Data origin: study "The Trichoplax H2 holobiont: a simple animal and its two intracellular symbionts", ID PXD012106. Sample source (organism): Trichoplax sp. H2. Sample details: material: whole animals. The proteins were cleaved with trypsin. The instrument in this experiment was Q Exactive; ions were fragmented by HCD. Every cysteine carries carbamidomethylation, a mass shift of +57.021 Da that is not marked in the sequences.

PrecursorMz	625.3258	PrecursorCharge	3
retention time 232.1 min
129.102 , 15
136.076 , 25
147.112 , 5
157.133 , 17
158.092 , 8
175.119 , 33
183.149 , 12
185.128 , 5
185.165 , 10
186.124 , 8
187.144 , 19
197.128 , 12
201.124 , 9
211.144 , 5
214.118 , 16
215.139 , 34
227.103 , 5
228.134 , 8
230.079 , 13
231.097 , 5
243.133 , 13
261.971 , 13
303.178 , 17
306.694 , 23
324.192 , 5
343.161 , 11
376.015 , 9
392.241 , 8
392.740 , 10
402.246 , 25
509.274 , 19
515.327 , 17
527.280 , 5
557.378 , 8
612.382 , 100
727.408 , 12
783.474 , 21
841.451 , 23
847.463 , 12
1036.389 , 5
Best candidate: EIVNAYTELNDPIVQR [0.99]
Calculated mass: 1872.9581 Da
Bonds covered: 9 of 15
Precursor neutral mass: 1872.956 Da
Fragment annotation: imm Y at 136.076; y1-NH3 at 158.092; y1 at 175.119; internal PI-CO at 183.149; internal VN-CO at 186.124; internal PI at 211.144; internal VN at 214.118; a2 at 215.139; internal LN at 228.134; internal ND at 230.079; internal TE at 231.097; b2 at 243.133; y2 at 303.178; y5 2+ at 306.694; b3-H2O at 324.192; internal LND at 343.161; y3 at 402.246; b5-H2O at 509.274; y4 at 515.327; b5 at 527.280; y5 at 612.382; y6 at 727.408; y7 at 841.451